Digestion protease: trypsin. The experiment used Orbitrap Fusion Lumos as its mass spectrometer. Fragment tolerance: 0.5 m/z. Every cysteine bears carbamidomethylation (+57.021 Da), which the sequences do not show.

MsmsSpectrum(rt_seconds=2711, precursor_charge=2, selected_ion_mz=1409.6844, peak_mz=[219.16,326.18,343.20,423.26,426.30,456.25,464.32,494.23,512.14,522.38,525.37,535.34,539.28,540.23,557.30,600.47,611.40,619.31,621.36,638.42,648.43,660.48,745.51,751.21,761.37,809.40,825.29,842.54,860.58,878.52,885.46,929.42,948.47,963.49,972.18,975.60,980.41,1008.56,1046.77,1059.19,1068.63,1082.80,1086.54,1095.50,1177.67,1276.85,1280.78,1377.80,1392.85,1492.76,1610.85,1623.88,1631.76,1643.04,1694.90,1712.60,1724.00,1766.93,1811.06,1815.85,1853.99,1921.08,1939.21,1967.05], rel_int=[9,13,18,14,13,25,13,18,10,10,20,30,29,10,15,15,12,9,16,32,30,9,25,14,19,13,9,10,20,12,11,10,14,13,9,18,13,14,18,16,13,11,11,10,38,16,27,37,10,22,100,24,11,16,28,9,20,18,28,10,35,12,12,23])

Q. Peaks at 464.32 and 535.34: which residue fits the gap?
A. Difference 71.02, in line with alanine (A) (residue mass 71.04).

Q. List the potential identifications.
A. FAFGVDQDQSISNESFADVILASMVK
Est. probability: 99%

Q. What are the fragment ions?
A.
1610.85  y15
535.34  y5
648.43  y6
1811.06  y17
1280.78  y12
860.58  y8
1724.00  y16
761.37  y7
494.23  a5
975.60  y9
1046.77  y10
1008.56  b9
423.26  b4
464.32  y4
980.41  a9
1921.08  y18-H2O
1095.50  b10
1815.85  a17
522.38  b5
842.54  y8-H2O
619.31  b6-H2O
219.16  b2

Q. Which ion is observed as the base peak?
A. You are looking at y15 at m/z 1610.85, which corresponds to the last 15 residues (SNESFADVILASMVK), charge 1+.

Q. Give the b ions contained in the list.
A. b2, b4, b5, b9 and b10.

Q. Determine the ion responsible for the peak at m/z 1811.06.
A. m/z 1811.06 is y17: the last 17 residues (SISNESFADVILASMVK), charge 1+.